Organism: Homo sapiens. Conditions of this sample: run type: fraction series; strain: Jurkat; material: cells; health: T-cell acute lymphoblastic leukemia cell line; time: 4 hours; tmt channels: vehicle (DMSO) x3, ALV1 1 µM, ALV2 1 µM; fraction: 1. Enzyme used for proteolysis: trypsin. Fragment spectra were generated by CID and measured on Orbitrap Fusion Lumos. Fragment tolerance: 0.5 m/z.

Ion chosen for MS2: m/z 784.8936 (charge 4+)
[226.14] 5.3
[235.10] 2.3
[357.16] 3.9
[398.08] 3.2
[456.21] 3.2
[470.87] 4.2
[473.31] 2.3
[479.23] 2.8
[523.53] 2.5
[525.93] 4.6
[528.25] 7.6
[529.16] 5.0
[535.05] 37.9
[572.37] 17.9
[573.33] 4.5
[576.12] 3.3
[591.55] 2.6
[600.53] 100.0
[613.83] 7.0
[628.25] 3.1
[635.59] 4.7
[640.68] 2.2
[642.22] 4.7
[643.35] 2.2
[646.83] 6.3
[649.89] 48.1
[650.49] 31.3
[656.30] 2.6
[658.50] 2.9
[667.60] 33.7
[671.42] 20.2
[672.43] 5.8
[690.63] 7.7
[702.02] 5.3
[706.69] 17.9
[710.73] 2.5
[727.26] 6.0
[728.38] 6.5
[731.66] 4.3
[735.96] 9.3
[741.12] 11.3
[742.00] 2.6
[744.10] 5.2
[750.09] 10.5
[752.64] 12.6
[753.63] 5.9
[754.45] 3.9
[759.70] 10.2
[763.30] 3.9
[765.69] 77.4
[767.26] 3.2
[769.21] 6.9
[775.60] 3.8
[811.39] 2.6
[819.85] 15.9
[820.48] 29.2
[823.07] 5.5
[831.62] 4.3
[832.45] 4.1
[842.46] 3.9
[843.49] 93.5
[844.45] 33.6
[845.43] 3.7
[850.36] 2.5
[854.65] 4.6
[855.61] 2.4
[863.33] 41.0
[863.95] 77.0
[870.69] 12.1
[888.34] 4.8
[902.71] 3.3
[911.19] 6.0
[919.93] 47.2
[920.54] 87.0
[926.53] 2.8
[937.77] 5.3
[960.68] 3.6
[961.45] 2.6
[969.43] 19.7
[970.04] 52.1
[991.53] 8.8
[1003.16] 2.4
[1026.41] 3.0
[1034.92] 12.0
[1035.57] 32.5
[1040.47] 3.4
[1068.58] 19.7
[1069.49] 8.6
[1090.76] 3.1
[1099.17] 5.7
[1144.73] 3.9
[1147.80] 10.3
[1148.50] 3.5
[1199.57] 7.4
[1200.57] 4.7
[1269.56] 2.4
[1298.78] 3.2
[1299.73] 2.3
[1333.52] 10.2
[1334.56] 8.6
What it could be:
  (+229.16)-VSGVVGDPQMVLSAPHPGLSEAHNPAGHM(+15.99)	98%
Molecular formula: C132[13C]4H215N38[15N]O42S2
Theoretical neutral mass: 3135.5433 Da
Precursor mass error: +0.6 ppm
Protein's organism: Homo sapiens
Fragment assignments:
m/z 600.53: b10^2+
m/z 843.49: b7
m/z 765.69: y22^3+
m/z 649.89: b11^2+
m/z 919.93: y18^2+
m/z 863.33: y17^2+
m/z 535.05: b9^2+
m/z 667.60: y13^2+
m/z 844.45: b7 M+1
m/z 671.42: b5
m/z 969.43: y19^2+
m/z 1068.58: b9
m/z 572.37: b4
m/z 706.69: b12^2+
m/z 819.85: y16^2+
m/z 870.69: b24^3+
m/z 1034.92: y20^2+
m/z 750.09: b13^2+
m/z 1147.80: y22^2+
m/z 759.70: y22-H2O^3+ or y22-NH3^3+
m/z 1333.52: y13
m/z 735.96: y14^2+
m/z 991.53: b28^3+
m/z 1334.56: y13 M+1
m/z 1069.49: b9 M+1
m/z 528.25: y5
m/z 1199.57: b10
m/z 728.38: b6
m/z 672.43: b5 M+1
m/z 1099.17: y21^2+
m/z 1200.57: b10 M+1
m/z 642.22: y6
m/z 573.33: b4 M+1
m/z 1298.78: b11
m/z 850.36: y8
m/z 1299.73: b11 M+1
m/z 473.31: b3
m/z 643.35: y6 M+1